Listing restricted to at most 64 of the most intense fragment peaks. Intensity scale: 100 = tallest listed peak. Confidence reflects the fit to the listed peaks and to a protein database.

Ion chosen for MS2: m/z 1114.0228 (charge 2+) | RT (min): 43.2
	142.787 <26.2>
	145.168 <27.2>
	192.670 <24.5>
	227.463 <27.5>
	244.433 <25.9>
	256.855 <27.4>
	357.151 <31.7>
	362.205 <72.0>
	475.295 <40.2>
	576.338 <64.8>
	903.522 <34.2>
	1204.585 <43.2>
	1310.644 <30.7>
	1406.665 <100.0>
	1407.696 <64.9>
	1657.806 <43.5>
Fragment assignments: y(4) at 362.205, y(5) at 475.295, y(6) at 576.338, y(9) at 903.522, y(12) at 1204.585, y(14) at 1406.665, internal NGGQ at 357.151
Call: LNGGQTSYSDGEDLDVTLTGGK
Reliability: high
Competing matches: n/a
Formula: C92H147N25O39 | Calculated mass: 2226.0288 Da | Explained intensity: 56% | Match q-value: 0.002 | Precursor neutral mass: 2226.031 Da | Stretches of unproven order: L1-Y8, S9-D10, G11-D13, L14-V16, T19-K22

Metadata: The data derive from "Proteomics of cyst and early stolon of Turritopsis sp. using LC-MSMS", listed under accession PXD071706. Experimental condition: organism: Turritopsis sp; material: cyst; treatment: mechanical injury. Proteolytic enzyme: trypsin. Acquisition details: instrument LTQ Orbitrap, fragmentation HCD.